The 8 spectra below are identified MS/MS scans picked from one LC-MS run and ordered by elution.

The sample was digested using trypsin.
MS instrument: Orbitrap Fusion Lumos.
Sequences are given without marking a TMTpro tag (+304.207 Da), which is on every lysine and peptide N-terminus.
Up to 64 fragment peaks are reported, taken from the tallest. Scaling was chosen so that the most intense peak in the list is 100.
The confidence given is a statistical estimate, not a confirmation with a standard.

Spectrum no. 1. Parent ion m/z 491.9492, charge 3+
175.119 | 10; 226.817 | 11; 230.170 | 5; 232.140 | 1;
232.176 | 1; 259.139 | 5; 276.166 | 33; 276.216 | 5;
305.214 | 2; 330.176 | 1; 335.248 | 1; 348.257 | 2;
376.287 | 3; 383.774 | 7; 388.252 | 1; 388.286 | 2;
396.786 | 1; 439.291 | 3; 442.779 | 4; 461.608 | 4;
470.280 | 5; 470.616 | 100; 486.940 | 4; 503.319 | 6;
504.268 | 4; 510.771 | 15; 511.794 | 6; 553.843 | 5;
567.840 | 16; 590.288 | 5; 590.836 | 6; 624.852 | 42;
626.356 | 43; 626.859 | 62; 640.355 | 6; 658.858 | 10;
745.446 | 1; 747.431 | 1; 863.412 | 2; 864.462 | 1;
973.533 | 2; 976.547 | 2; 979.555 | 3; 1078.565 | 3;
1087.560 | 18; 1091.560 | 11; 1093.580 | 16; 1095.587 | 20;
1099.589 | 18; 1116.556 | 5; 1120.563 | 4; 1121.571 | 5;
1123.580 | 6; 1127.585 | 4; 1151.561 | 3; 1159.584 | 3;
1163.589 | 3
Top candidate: M(+15.99)KGQETR (prob. 90%)
Mods: oxidation on M1 | Theoretical neutral mass: 1472.8266 Da | Bonds covered: 4 of 6 | Order taken from the database: G3-E5
Interpreted peaks: 175.119 -> y1 +R; 276.166 -> y2 +T; 590.288 -> y5 +GQE; 511.794 -> y6(2+) +K; 442.779 -> b2(2+) +M(+15.99)K; 259.139 -> y2-NH3; 590.836 -> b5-H2O(2+); 470.616 -> p-CH4SO(3+); 305.214 -> whole tag

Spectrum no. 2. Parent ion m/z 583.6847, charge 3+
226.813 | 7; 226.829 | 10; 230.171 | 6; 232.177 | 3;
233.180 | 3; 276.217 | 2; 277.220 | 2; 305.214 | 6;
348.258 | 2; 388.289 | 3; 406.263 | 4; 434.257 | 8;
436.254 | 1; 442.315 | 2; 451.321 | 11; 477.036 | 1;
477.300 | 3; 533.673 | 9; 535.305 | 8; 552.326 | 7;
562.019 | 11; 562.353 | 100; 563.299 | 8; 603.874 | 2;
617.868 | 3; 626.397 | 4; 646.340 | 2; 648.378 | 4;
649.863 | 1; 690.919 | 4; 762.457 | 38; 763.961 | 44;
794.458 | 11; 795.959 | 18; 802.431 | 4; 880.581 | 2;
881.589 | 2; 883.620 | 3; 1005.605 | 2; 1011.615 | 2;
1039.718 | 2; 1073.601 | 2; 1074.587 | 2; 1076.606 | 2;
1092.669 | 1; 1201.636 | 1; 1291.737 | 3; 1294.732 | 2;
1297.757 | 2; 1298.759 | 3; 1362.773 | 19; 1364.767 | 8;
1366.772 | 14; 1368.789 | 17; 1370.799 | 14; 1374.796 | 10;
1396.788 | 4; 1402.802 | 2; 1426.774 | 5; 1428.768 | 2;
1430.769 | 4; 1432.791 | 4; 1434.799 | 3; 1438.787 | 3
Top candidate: EEM(+15.99)GVKK (prob. 90%)
Mods: oxidation on M3 | Theoretical neutral mass: 1748.0324 Da | Bonds covered: 5 of 6 | Order taken from the database: G4-V5
Interpreted peaks: 451.321 -> y1 +K; 883.620 -> y2 +K; 442.315 -> y2(2+); 1039.718 -> y4 +GV; 434.257 -> b1 +E; 563.299 -> b2 +E; 649.863 -> b6(2+); 1298.759 -> y6-NH3; 646.340 -> b3-CH4SO; 802.431 -> b5-CH4SO; 406.263 -> a1; 535.305 -> a2; 562.353 -> p-CH4SO(3+); 305.214 -> whole tag

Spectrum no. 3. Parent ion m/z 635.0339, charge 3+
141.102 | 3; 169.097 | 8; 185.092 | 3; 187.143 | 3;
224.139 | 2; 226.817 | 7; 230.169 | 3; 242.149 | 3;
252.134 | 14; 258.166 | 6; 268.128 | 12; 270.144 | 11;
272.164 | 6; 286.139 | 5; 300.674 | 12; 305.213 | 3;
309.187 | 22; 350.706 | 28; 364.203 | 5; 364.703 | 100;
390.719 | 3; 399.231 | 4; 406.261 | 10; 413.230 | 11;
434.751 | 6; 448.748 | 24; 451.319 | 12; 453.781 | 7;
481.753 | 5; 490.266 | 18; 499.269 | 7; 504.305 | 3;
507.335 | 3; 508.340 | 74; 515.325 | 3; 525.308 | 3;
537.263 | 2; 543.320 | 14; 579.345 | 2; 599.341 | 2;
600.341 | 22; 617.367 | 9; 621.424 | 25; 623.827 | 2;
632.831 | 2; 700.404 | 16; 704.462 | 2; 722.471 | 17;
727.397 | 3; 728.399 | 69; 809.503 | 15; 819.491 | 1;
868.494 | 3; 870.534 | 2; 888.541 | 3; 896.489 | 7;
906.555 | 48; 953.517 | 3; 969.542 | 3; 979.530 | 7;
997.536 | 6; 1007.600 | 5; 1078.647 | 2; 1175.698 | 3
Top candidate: THGQPATPSTIGK (prob. 99%)
Mods: only the fixed ones | Theoretical neutral mass: 1902.0820 Da | Bonds covered: 12 of 12 | Order taken from the database: none
Interpreted peaks: 451.319 -> y1 +K; 508.340 -> y2 +G; 621.424 -> y3 +I; 722.471 -> y4 +T; 809.503 -> y5 +S; 906.555 -> y6 +P; 453.781 -> y6(2+); 1007.600 -> y7 +T; 504.305 -> y7(2+); 1078.647 -> y8 +A; 1175.698 -> y9 +P; 406.261 -> b1 +T; 543.320 -> b2 +H; 272.164 -> b2(2+); 600.341 -> b3 +G; 300.674 -> b3(2+); 728.399 -> b4 +Q; 364.703 -> b4(2+); 413.230 -> b5(2+) +P; 896.489 -> b6 +A; 448.748 -> b6(2+); 997.536 -> b7 +T; 499.269 -> b7(2+); 704.462 -> y4-H2O; 888.541 -> y6-H2O; 579.345 -> y9-H2O(2+); 525.308 -> b2-H2O; 979.530 -> b7-H2O; 490.266 -> b7-H2O(2+); 632.831 -> b10-H2O(2+); 515.325 -> a2; 700.404 -> a4; 868.494 -> a6; 969.542 -> a7; 141.102 -> int. PA-CO; 169.097 -> int. PA; 185.092 -> int. PS; 252.134 -> int. PAT-H2O; 268.128 -> int. TPS-H2O; 270.144 -> int. PAT; 286.139 -> int. TPS; 305.213 -> whole tag

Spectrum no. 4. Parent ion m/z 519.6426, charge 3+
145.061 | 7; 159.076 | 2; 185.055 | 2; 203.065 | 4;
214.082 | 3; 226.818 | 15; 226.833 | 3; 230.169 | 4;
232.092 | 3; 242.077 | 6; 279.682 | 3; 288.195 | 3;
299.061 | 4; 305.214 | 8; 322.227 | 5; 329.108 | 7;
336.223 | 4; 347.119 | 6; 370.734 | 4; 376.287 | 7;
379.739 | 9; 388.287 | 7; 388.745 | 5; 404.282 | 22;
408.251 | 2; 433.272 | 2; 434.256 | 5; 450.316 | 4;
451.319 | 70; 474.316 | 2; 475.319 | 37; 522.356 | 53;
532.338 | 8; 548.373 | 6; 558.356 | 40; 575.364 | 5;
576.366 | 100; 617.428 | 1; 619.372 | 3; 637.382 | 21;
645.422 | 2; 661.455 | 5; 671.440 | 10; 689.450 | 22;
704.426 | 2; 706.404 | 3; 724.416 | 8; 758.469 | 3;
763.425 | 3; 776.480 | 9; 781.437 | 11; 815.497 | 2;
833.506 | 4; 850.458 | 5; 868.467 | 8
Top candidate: VATISGSDAK (prob. 99%)
Mods: only the fixed ones | Theoretical neutral mass: 1555.9067 Da | Bonds covered: 9 of 9 | Order taken from the database: none
Interpreted peaks: 451.319 -> y1 +K; 522.356 -> y2 +A; 637.382 -> y3 +D; 724.416 -> y4 +S; 781.437 -> y5 +G; 868.467 -> y6 +S; 404.282 -> b1 +V; 475.319 -> b2 +A; 576.366 -> b3 +T; 689.450 -> b4 +I; 776.480 -> b5 +S; 833.506 -> b6 +G; 619.372 -> y3-H2O; 706.404 -> y4-H2O; 763.425 -> y5-H2O; 850.458 -> y6-H2O; 558.356 -> b3-H2O; 671.440 -> b4-H2O; 758.469 -> b5-H2O; 815.497 -> b6-H2O; 376.287 -> a1; 548.373 -> a3; 661.455 -> a4; 145.061 -> int. SG; 185.055 -> int. SD-H2O; 203.065 -> int. SD; 214.082 -> int. SGS-H2O; 232.092 -> int. SGS; 347.119 -> int. SGSD; 305.214 -> whole tag

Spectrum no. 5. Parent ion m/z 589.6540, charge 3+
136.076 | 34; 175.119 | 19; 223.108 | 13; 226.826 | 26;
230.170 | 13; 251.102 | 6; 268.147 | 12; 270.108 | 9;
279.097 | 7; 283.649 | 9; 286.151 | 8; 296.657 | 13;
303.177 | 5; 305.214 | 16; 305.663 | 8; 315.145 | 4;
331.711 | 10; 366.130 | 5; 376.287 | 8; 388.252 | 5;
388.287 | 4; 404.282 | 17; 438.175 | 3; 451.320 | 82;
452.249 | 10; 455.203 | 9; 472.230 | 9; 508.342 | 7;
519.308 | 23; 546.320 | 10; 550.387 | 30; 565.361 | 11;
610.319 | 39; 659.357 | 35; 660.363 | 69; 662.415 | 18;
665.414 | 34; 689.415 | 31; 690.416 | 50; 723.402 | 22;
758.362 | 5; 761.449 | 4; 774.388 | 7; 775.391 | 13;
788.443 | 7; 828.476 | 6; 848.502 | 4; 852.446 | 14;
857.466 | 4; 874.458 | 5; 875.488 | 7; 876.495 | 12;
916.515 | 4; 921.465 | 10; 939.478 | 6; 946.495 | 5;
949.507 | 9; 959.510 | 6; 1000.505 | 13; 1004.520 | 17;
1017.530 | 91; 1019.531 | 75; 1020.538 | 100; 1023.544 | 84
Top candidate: M(+15.99)TGLESYDVK (prob. 99%)
Mods: oxidation on M1 | Theoretical neutral mass: 1765.9417 Da | Bonds covered: 8 of 9 | Order taken from the database: T2-G3
Interpreted peaks: 451.320 -> y1 +K; 550.387 -> y2 +V; 665.414 -> y3 +D; 828.476 -> y4 +Y; 452.249 -> b1 +M(+15.99); 610.319 -> b3 +TG; 723.402 -> b4 +L; 852.446 -> b5 +E; 939.478 -> b6 +S; 546.320 -> b3-CH4SO; 788.443 -> b5-CH4SO; 921.465 -> b6-H2O; 366.130 -> int. SYD; 136.076 -> Y immonium; 305.214 -> whole tag

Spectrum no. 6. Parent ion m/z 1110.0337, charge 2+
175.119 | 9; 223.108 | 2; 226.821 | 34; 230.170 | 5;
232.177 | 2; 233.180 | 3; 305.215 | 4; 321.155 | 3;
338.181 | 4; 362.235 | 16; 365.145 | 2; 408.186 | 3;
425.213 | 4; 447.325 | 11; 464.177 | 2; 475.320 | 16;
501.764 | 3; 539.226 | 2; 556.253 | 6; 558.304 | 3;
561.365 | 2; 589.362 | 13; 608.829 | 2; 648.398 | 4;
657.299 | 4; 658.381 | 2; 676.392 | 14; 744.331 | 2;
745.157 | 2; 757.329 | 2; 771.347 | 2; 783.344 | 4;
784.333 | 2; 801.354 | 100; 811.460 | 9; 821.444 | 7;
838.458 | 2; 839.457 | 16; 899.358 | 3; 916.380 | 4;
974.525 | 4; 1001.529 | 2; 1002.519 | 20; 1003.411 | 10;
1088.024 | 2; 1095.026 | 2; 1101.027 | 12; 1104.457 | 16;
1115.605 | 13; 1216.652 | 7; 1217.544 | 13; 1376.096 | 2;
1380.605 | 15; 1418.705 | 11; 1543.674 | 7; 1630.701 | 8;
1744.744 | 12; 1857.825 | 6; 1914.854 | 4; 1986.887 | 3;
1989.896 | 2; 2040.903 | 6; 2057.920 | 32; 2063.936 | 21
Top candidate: GINSYYLTSDGSTMSYR (prob. 99%)
Mods: only the fixed ones | Theoretical neutral mass: 2218.0537 Da | Bonds covered: 16 of 16 | Order taken from the database: none
Interpreted peaks: 175.119 -> y1 +R; 338.181 -> y2 +Y; 425.213 -> y3 +S; 556.253 -> y4 +M; 657.299 -> y5 +T; 744.331 -> y6 +S; 801.354 -> y7 +G; 916.380 -> y8 +D; 1003.411 -> y9 +S; 1104.457 -> y10 +T; 1217.544 -> y11 +L; 1380.605 -> y12 +Y; 1543.674 -> y13 +Y; 1630.701 -> y14 +S; 1744.744 -> y15 +N; 1857.825 -> y16 +I; 362.235 -> b1 +G; 475.320 -> b2 +I; 589.362 -> b3 +N; 676.392 -> b4 +S; 839.457 -> b5 +Y; 1002.519 -> b6 +Y; 1115.605 -> b7 +L; 1216.652 -> b8 +T; 1418.705 -> b10 +SD; 321.155 -> y2-NH3; 408.186 -> y3-NH3; 539.226 -> y4-NH3; 783.344 -> y7-H2O; 784.333 -> y7-NH3; 899.358 -> y8-NH3; 658.381 -> b4-H2O; 821.444 -> b5-H2O; 447.325 -> a2; 561.365 -> a3; 648.398 -> a4; 811.460 -> a5; 974.525 -> a6; 1101.027 -> p-H2O(2+); 365.145 -> int. NSY; 305.215 -> whole tag

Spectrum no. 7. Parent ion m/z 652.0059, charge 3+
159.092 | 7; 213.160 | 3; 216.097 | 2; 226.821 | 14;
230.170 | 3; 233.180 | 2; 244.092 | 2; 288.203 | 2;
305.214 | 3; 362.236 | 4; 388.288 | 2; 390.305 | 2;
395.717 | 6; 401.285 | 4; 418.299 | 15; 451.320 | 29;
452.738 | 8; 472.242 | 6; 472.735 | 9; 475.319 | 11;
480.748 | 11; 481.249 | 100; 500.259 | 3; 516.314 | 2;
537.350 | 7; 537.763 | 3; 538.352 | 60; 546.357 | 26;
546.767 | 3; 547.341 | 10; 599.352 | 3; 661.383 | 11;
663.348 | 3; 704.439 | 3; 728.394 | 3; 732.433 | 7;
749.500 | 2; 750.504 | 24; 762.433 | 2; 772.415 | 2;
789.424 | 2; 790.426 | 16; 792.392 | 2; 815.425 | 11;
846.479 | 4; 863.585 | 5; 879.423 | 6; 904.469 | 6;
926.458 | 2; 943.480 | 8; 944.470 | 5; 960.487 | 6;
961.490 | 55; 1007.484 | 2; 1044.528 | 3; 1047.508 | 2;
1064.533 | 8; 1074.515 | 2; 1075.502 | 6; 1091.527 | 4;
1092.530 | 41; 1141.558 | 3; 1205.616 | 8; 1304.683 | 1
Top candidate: GIAWNTQSEM(+15.99)DLLR (prob. 90%)
Mods: oxidation on M10 | Theoretical neutral mass: 1952.9951 Da | Bonds covered: 12 of 13 | Order taken from the database: L13-R14
Interpreted peaks: 288.203 -> y2 +LR; 401.285 -> y3 +L; 516.314 -> y4 +D; 663.348 -> y5 +M(+15.99); 792.392 -> y6 +E; 879.423 -> y7 +S; 1007.484 -> y8 +Q; 362.236 -> b1 +G; 475.319 -> b2 +I; 546.357 -> b3 +A; 732.433 -> b4 +W; 846.479 -> b5 +N; 599.352 -> y5-CH4SO; 728.394 -> y6-CH4SO; 815.425 -> y7-CH4SO; 943.480 -> y8-CH4SO; 1044.528 -> y9-CH4SO; 704.439 -> a4; 159.092 -> W immonium; 305.214 -> whole tag
Probably co-isolated: IENENGMIVLSK (3+, m/z 652.38): 451.320 -> y1; 538.352 -> y2; 547.341 -> b2; 661.383 -> b3; 750.504 -> y4; 790.426 -> b4; 863.585 -> y5; 904.469 -> b5; 961.490 -> b6; 1092.530 -> b7; 1205.616 -> b8; 1304.683 -> b9

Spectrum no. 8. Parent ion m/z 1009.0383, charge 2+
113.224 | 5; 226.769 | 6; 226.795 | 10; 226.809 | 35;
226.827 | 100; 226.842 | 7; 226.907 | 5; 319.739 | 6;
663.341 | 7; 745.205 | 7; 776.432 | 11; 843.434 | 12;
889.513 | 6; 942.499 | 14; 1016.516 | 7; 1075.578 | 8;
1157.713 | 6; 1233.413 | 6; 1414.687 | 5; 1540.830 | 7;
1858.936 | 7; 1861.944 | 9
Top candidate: GDWLLADVPPEPFTR (prob. 90%)
Mods: only the fixed ones | Theoretical neutral mass: 2016.0641 Da | Bonds covered: 6 of 14 | Order taken from the database: G1-D2, A6-D7, P9-R15
Interpreted peaks: 843.434 -> y7; 942.499 -> y8 +V; 1540.830 -> y13; 663.341 -> b3 +GDW; 776.432 -> b4 +L; 889.513 -> b5 +L; 1075.578 -> b7 +AD